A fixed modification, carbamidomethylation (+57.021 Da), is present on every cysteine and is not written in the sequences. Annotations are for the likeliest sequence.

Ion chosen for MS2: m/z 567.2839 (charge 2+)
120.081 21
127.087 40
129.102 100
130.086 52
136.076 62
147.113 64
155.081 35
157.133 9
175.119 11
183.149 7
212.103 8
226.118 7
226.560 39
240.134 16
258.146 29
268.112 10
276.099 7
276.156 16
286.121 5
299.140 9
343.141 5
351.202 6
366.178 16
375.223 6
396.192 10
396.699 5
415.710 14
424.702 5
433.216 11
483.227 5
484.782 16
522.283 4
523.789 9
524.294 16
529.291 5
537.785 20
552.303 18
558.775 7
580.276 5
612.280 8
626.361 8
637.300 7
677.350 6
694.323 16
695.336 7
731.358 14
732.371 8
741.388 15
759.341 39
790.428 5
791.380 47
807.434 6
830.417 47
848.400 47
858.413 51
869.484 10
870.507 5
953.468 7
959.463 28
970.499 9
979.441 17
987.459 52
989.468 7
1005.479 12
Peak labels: 147.113 = y1 +K; 276.156 = y2 +E; 375.223 = y3 +V; 522.283 = y4 +F; 807.434 = y6 +RE; 970.499 = y7 +Y; 483.227 = b3 +YYR; 612.280 = b4 +E; 759.341 = b5 +F; 858.413 = b6 +V; 987.459 = b7 +E; 129.102 = y1-H2O; 130.086 = y1-NH3; 258.146 = y2-H2O; 953.468 = y7-NH3; 299.140 = a2; 830.417 = a6; 959.463 = a7; 558.775 = parent-NH3++; 433.216 = int(REF); 120.081 = imm(F); 136.076 = imm(Y)
Matches:
1) YYREFVEK (prob. 0.99)
Mods: none
Chemical formula: C54H76N12O15
Mass error: -1.8 ppm
Intensity explained: 52%
Bond coverage: 7 of 7
Source protein: Hydroxylamine reductase (hcp, H9UDV4)
Position in protein: 297-304
Organism: Fervidobacterium pennivorans
Observed mass: 1132.553 Da
Specificity: one end was not made by the enzyme

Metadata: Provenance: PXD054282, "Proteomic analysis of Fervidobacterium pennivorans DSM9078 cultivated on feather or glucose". Taxon: Fervidobacterium pennivorans DSM 9078. Sample conditions: strain: DSM 9078; genome: CP003260. enzyme=trypsin. For these measurements the instrument was Orbitrap Exploris 480.